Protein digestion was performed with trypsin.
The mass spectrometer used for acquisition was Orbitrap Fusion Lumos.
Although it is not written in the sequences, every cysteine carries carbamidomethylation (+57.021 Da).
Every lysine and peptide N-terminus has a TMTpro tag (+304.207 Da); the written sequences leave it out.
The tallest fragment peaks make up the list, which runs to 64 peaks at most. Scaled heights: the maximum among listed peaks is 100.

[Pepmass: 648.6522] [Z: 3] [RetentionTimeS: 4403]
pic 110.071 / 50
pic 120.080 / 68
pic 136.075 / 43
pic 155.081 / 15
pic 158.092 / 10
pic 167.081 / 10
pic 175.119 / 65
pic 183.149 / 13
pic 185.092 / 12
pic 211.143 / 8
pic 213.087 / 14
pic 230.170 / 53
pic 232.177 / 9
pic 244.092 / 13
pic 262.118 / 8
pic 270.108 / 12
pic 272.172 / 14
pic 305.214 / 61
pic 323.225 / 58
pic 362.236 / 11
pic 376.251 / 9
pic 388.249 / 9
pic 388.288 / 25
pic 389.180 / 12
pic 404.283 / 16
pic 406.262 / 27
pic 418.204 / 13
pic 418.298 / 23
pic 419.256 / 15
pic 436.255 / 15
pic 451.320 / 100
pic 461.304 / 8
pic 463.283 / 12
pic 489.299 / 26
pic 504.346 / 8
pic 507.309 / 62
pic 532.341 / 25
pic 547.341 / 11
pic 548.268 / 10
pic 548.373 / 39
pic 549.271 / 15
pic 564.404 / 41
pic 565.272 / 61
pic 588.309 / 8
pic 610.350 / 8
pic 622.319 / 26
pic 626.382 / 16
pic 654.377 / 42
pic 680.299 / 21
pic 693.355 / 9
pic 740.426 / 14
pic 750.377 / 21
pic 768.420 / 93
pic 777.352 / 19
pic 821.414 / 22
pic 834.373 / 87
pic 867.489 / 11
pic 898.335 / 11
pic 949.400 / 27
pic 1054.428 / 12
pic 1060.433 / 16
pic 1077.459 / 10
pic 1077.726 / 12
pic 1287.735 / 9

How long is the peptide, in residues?
14 residues.

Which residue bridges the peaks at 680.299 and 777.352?
The observed gap, 97.053, agrees with the residue mass of proline (P), 97.053.

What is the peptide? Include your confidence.
TTFNVQDGPDFQDR 0.99

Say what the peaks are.
y1 (175.119), y3 (418.204), y4 (565.272), y5 (680.299), y6 (777.352), y6^2 (389.180), y7 (834.373), y8 (949.400), y9 (1077.459), b1 (406.262), b2 (507.309), b3 (654.377), b4 (768.420), b5 (867.489), y1-NH3 (158.092), y9-NH3 (1060.433), b2-H2O (489.299), a3 (626.382), a4 (740.426), internal GP (155.081), internal PD-CO (185.092), internal PD (213.087), internal QD (244.092), internal FN (262.118), internal DGP (270.108), imm F (120.080), whole tag (305.214)

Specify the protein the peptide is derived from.
Thioredoxin, mitochondrial (Txn2, P97493), residues 60 to 73.